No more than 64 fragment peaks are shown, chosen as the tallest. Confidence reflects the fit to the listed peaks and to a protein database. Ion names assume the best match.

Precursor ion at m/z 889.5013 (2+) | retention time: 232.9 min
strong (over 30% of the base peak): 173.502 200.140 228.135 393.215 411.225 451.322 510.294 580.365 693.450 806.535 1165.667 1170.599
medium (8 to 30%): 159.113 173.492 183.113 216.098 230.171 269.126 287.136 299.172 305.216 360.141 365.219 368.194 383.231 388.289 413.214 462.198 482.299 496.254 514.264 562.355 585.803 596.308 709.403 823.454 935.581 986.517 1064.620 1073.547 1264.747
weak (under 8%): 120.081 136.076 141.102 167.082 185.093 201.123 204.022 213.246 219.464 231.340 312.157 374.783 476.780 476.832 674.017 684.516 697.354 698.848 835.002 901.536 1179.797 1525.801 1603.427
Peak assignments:
- 451.322: y1
- 580.365: y2
- 693.450: y3
- 806.535: y4
- 935.581: y5
- 1064.620: y6
- 1165.667: y7
- 1264.747: y8
- 228.135: b2
- 299.172: b3
- 413.214: b4
- 514.264: b5
- 562.355: y2-H2O
- 496.254: b5-H2O
- 596.308: b6-NH3
- 697.354: b7-NH3
- 200.140: a2
- 183.113: internal-TV-H2O
- 201.123: internal-TV
- 216.098: internal-NT
- 269.126: internal-ANT-H2O
- 287.136: internal-ANT
- 360.141: internal-TEE
- 305.216: cleaved tag
ID: NLANTVTEEILEK[TMTpro] [99%]
Calculated mass: 1776.9794 Da
Error: +4.9 ppm
Explained intensity: 51%
Bond coverage: 11 of 12
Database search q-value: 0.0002
Neutral mass: 1776.988 Da
Order not fixed by the main ion series: N1-L2

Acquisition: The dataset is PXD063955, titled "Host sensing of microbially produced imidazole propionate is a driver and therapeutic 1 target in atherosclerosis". Species: Mus musculus. Enzyme used for proteolysis: trypsin. These are HCD spectra acquired on Orbitrap Fusion.